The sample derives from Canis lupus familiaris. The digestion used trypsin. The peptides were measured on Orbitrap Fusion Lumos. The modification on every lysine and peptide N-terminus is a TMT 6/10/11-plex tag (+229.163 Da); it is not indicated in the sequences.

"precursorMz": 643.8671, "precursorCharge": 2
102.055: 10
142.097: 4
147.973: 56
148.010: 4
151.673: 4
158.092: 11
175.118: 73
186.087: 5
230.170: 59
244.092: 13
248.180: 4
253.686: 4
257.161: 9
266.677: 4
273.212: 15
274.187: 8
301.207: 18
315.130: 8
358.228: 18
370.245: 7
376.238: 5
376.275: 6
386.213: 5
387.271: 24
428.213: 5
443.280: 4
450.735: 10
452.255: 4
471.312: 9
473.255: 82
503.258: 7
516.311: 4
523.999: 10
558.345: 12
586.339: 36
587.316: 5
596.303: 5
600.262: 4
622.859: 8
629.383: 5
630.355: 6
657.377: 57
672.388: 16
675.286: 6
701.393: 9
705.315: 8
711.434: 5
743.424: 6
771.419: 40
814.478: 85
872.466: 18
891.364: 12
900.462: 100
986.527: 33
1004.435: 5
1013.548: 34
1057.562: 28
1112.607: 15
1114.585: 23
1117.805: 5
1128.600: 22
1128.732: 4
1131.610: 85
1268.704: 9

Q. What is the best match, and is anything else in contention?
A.
- AGDLANELVR (prob. 0.99)

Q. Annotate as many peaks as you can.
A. 900.462 is b7; 814.478 is y7; 473.255 is b3; 175.118 is y1; 230.170 is intact tag; 657.377 is b5; 771.419 is b6; 586.339 is b4; 1013.548 is b8; 986.527 is y9; 387.271 is y3; 358.228 is b2; 301.207 is b1; 872.466 is a7; 1112.607 is b9; 273.212 is a1; 244.092 is int NE; 558.345 is a4; 158.092 is y1-NH3; 102.055 is E immonium; 701.393 is y6; 257.161 is y2-NH3; 315.130 is int ANE; 274.187 is y2; 370.245 is y3-NH3; 743.424 is a6; 630.355 is y5; 629.383 is a5; 186.087 is int AN; 428.213 is int LANE; 516.311 is y4

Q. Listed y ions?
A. y1, y2, y3, y4, y5, y6, y7 and y9.

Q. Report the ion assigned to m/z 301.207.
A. m/z 301.207 is assigned as b1, that is, the first residue (A), charge 1+.